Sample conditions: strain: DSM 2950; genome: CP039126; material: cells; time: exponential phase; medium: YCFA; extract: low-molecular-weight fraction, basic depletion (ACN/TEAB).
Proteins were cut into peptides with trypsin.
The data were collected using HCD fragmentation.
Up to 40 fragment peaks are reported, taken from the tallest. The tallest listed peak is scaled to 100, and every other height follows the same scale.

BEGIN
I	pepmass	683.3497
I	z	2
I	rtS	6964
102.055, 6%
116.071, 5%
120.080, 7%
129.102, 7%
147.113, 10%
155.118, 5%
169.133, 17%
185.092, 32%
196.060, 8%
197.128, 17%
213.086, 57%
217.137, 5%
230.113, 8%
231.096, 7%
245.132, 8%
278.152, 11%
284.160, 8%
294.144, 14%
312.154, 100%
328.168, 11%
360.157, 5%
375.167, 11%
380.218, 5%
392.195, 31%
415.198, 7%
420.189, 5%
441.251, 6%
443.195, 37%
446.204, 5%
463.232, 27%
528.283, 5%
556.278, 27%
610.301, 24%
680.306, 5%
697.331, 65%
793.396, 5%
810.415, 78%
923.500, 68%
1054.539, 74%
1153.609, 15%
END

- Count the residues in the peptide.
  It contains 12 residues.

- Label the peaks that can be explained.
  147.113 -> y1 +K, 278.152 -> y2 +M, 392.195 -> y3 +N, 463.232 -> y4 +A, 610.301 -> y5 +F, 697.331 -> y6 +S, 810.415 -> y7 +L, 923.500 -> y8 +L, 1054.539 -> y9 +M, 1153.609 -> y10 +V, 213.086 -> b2 +DP, 312.154 -> b3 +V, 443.195 -> b4 +M, 556.278 -> b5 +L, 129.102 -> y1-18, 375.167 -> y3-17, 446.204 -> y4-17, 680.306 -> y6-17, 793.396 -> y7-17, 294.144 -> b3-18, 185.092 -> a2, 284.160 -> a3, 415.198 -> a4, 528.283 -> a5, 169.133 -> PV-28 internal, 197.128 -> PV internal, 217.137 -> ML-28 internal, 245.132 -> ML internal, 328.168 -> PVM internal, 420.189 -> SFAN internal, 441.251 -> PVML internal, 120.080 -> imm F

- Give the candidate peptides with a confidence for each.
    DPVMLLSFANMK (confidence 99%)

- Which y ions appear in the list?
  y1, y2, y3, y4, y5, y6, y7, y8, y9 and y10.